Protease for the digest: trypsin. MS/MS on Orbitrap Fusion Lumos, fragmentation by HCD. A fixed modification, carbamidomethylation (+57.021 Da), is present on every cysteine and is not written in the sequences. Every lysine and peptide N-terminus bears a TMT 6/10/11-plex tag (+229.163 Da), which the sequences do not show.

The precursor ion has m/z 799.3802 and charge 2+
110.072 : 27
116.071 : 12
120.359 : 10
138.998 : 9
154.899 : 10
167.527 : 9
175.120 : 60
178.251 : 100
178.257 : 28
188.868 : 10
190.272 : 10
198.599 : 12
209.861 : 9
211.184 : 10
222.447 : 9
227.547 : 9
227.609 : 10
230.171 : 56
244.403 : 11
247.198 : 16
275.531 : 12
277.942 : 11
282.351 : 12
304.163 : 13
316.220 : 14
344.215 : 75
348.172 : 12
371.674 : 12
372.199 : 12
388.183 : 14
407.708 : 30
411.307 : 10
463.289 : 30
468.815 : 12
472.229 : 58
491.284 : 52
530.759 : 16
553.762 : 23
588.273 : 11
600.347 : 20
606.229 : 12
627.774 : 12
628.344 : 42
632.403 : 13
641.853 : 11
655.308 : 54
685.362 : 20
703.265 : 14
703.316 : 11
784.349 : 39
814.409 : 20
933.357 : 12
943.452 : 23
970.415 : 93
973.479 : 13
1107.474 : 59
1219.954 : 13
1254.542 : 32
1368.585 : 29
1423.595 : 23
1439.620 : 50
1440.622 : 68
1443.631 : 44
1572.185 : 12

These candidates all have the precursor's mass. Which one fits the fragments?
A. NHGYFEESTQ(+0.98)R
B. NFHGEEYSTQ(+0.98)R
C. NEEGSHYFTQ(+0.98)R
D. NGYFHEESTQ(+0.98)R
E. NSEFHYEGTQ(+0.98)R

Candidate B: NFHGEEYSTQ(+0.98)R. Ion types: b and y; matched: 6 for A, 17 for B, 5 for C, 6 for D and 5 for E.

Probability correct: 99%
Explained peaks:
- 110.07: immonium H
- 175.12: y1
- 230.17: tag ion
- 304.16: y2
- 316.22: a1
- 344.22: b1
- 388.18: y3-17
- 407.71: b5(2+)
- 463.29: a2
- 472.23: b6(2+)
- 491.28: b2
- 553.76: b7(2+)
- 588.27: b8-18(2+)
- 600.35: a3
- 627.77: y10(2+)
- 628.34: b3
- 655.31: y5
- 685.36: b4
- 703.32: b10-18(2+)
- 784.35: y6
- 814.41: b5
- 943.45: b6
- 970.42: y8
- 1107.47: y9
- 1254.54: y10